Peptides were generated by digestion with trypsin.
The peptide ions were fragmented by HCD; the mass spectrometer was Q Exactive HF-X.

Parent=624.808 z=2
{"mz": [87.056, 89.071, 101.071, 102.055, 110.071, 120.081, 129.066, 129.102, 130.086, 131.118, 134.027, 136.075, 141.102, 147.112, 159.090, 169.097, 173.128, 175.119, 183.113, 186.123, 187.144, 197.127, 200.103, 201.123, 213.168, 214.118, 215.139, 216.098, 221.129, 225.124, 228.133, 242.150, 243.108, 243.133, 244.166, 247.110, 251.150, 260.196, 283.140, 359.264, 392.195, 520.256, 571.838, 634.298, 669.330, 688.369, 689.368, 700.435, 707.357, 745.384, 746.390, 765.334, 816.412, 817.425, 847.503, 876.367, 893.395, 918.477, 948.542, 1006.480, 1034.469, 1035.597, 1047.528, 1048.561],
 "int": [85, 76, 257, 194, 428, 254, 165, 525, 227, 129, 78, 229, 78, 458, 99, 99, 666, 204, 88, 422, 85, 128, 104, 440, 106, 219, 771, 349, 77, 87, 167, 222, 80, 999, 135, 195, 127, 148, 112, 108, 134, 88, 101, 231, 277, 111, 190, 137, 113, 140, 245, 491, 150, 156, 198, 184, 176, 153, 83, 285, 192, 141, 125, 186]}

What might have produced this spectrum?
LELQMNQNMK
How sure: secure
Other possibilities: none found

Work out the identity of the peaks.
87.056	immonium N
101.071	immonium Q
102.055	immonium E
129.102	y1-H2O
130.086	y1-NH3
147.112	y1
215.139	a2
225.124	b2-H2O
243.133	b2
392.195	y3
520.256	y4
634.298	y5
765.334	y6
876.367	y7-NH3
893.395	y7
1006.480	y8

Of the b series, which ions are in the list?
b2.

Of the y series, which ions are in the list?
y1, y3, y4, y5, y6, y7 and y8.

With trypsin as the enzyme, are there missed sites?
No, none.